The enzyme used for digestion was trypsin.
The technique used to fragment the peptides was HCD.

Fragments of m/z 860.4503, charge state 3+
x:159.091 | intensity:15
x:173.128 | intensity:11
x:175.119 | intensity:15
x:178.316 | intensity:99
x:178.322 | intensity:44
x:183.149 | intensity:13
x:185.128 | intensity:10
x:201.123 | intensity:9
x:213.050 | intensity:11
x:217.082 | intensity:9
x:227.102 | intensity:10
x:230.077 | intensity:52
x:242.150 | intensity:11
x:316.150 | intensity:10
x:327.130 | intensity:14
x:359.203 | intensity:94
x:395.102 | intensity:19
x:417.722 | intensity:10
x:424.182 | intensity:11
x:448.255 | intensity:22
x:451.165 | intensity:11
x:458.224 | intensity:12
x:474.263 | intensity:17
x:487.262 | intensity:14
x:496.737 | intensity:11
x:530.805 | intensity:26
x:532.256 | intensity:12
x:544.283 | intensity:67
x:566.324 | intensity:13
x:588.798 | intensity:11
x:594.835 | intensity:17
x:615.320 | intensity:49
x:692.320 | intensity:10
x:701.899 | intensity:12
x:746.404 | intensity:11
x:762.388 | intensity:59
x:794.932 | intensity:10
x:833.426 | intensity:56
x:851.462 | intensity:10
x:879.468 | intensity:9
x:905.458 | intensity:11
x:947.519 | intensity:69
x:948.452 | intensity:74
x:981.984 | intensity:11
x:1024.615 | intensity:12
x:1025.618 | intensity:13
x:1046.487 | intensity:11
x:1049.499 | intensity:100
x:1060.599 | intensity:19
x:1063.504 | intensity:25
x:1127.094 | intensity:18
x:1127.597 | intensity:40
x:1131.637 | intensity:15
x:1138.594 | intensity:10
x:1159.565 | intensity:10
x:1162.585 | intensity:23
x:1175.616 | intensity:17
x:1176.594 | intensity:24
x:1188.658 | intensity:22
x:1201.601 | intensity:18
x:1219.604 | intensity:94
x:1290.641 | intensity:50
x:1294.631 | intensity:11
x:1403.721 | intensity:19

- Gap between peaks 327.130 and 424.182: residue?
  The match is proline (P): gap 97.052, residue mass 97.053.

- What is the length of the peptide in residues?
  26 residues.

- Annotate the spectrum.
  y1 = 175.119; y3 = 359.203; y4 = 487.262; y5 = 544.283; y6 = 615.320; y7 = 762.388; y8 = 833.426; y9 = 948.452; y10 = 1049.499; y11 = 1162.585; y12 = 1219.604; y13 = 1290.641; y14 = 1403.721; y23(2+) = 1127.094; y24(2+) = 1175.616; b2 = 230.077; b3 = 327.130; b4 = 424.182; b11 = 1063.504; b12 = 1176.594; y12-H2O = 1201.601; b2-NH3 = 213.050; b11-NH3 = 1046.487; b12-NH3 = 1159.565; int(SL-CO) = 173.128; int(AI) = 185.128; int(SL) = 201.123; int(TD) = 217.082; int(LAG) = 242.150; int(SLD) = 316.150; int(PPPGV) = 448.255; y23(2+) 13C = 1127.597

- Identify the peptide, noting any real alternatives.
  DNPPPGVSLDAILAGLTDAFAGQPSR
Reliability: 90%

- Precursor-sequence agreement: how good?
  The expected m/z is 860.4415, making the error +10.2 ppm.

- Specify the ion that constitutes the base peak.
  The identity of the m/z 1049.499 peak is y10: the last 10 residues (TDAFAGQPSR), charge 1+.

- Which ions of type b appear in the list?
  b2, b3, b4, b11 and b12.